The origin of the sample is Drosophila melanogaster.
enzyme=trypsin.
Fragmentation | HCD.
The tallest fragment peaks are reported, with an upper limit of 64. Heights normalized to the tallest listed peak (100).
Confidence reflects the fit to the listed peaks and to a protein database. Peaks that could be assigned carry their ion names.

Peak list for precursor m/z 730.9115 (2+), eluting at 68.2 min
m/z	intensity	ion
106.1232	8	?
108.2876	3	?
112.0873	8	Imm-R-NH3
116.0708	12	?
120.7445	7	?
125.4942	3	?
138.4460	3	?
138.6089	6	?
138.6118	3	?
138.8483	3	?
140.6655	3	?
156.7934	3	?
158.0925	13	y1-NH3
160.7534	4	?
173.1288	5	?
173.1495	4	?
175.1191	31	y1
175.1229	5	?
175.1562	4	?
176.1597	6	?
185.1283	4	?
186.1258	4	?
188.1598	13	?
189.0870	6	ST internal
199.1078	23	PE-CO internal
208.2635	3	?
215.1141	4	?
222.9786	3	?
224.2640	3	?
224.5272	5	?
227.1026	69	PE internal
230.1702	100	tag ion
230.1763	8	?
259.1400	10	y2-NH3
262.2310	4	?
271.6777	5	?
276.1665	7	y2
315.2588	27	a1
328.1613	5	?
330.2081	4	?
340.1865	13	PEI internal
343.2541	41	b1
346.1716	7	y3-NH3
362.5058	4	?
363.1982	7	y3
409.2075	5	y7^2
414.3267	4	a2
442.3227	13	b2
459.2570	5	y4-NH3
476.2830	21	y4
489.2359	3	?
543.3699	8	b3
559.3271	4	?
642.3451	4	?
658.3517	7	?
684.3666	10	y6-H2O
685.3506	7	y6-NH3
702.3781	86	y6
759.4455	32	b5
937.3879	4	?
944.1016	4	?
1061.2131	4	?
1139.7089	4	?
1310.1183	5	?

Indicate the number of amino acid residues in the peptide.
11 residues.

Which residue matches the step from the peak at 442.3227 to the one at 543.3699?
The observed gap, 101.0472, agrees with the residue mass of threonine (T), 101.0477.

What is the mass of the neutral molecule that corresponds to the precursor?
It comes to 1459.808 Da, via (m/z − 1.00728) × 2.

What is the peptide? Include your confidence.
[+229.1629]-LVTTDPEISTR - firm, 99%

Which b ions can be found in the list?
b1, b2, b3 and b5.

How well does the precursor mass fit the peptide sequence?
Taking 730.9115 as the calculated m/z, the error equals 0.0 ppm.